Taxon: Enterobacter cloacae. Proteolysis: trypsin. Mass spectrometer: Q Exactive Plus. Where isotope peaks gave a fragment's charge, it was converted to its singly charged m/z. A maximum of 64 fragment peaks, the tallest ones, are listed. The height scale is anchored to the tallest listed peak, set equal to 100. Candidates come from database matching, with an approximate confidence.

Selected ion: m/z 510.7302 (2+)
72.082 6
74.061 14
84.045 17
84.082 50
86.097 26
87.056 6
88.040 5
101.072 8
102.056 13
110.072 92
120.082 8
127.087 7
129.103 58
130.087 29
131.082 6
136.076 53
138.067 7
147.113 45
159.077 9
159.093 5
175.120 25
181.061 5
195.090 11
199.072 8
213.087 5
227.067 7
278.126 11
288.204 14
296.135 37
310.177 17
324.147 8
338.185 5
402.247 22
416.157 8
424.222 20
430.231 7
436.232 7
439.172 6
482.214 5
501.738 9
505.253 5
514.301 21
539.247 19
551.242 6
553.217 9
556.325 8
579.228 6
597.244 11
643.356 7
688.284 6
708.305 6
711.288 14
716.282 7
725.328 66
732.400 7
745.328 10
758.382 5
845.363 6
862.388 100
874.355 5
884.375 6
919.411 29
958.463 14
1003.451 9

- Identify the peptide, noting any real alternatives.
  TGHWDNYK
Probability correct: 0.99

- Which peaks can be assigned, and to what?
  y1 147.11, y2 310.18, y3 424.22, y4 539.25, y5 725.33, y6 862.39, y7 919.41, b2 159.08, b3 296.14, b4 482.21, b5 597.24, b6 711.29, b7 874.36, y1-H2O 129.10, y1-NH3 130.09, y5-NH3 708.31, y6-NH3 845.36, b3-H2O 278.13, b5-H2O 579.23, a1 74.06, a2 131.08, internal GH 195.09, internal HW 324.15, internal WDN 416.16, internal HWD 439.17, internal HWDN 553.22, imm(K-NH3) 84.08, imm(N) 87.06, imm(D) 88.04, imm(H) 110.07, imm(Y) 136.08, imm(W) 159.09

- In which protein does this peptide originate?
  Threonine--tRNA ligase (thrS, A0AB37VCB6), residues 307 to 314; the same sequence is also encoded elsewhere (other genes: 1).